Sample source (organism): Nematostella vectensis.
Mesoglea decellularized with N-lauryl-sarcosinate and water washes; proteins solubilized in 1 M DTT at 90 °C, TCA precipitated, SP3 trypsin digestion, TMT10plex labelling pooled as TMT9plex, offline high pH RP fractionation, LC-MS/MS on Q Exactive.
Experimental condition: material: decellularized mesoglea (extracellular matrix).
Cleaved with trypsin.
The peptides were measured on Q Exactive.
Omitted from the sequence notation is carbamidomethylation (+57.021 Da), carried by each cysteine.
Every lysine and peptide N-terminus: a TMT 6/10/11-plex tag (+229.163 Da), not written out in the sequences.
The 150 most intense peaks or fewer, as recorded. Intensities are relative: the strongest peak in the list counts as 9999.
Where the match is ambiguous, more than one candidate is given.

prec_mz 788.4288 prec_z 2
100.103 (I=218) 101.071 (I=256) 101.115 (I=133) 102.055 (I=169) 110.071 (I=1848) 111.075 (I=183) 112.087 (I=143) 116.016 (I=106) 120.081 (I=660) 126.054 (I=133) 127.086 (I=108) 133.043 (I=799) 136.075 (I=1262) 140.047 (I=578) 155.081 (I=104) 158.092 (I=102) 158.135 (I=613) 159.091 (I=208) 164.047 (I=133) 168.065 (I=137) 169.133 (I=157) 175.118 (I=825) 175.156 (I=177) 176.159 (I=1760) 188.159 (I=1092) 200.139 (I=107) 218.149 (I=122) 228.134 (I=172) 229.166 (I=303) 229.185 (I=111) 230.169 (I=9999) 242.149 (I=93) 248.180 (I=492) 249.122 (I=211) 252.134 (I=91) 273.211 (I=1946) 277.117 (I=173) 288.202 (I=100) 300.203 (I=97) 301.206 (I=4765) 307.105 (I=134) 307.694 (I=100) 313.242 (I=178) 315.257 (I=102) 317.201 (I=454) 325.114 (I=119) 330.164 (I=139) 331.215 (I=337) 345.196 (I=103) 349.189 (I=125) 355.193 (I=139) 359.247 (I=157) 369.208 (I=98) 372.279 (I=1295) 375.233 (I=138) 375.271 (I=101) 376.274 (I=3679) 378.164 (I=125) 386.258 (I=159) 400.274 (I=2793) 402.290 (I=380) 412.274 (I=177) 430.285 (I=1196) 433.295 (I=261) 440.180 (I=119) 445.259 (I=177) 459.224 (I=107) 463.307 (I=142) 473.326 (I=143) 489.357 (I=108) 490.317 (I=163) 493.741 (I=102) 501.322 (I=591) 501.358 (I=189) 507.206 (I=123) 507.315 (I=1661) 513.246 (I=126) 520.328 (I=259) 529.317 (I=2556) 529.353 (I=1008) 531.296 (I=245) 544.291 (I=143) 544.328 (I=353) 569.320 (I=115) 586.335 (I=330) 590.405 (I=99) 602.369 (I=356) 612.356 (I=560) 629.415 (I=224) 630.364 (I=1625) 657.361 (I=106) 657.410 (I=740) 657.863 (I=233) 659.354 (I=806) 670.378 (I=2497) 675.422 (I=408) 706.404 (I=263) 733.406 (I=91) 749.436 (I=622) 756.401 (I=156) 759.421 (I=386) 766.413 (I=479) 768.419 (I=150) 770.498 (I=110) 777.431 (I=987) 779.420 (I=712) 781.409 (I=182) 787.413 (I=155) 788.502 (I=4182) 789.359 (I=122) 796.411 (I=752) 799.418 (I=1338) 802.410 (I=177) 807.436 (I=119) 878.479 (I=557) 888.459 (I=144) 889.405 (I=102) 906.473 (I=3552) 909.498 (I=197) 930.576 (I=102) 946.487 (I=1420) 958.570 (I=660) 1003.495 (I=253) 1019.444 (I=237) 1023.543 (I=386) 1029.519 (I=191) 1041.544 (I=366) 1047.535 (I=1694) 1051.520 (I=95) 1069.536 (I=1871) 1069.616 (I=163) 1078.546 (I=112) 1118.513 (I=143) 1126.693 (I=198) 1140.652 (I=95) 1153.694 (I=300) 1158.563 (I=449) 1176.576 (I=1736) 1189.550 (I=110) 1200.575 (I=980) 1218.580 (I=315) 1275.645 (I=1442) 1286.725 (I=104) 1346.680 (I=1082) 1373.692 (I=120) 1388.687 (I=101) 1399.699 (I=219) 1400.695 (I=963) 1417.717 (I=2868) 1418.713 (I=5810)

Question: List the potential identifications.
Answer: AVETFEYMK (prob. 0.99)

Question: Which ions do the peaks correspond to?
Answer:
376.27 y1
507.32 y2
670.38 y3
799.42 y4
946.49 y5
1047.54 y6
1176.58 y7
1275.65 y8
301.21 b1
400.27 b2
529.32 b3
630.36 b4
777.43 b5
906.47 b6
1069.54 b7
1200.58 b8
359.25 y1-NH3
781.41 y4-H2O
1029.52 y6-H2O
1158.56 y7-H2O
612.36 b4-H2O
759.42 b5-H2O
888.46 b6-H2O
1051.52 b7-H2O
273.21 a1
372.28 a2
501.32 a3
602.37 a4
749.44 a5
878.48 a6
1041.54 a7
779.42 precursor-H2O++
249.12 internal TF
277.12 internal FE
330.16 internal VET
378.16 internal ETF
440.18 internal FEY
507.21 internal ETFE
102.06 imm E
120.08 imm F
136.08 imm Y
230.17 whole tag

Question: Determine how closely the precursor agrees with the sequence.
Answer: The calculated m/z comes out at 788.4283, for an error of +0.7 ppm.

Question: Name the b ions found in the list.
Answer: b1, b2, b3, b4, b5, b6, b7 and b8.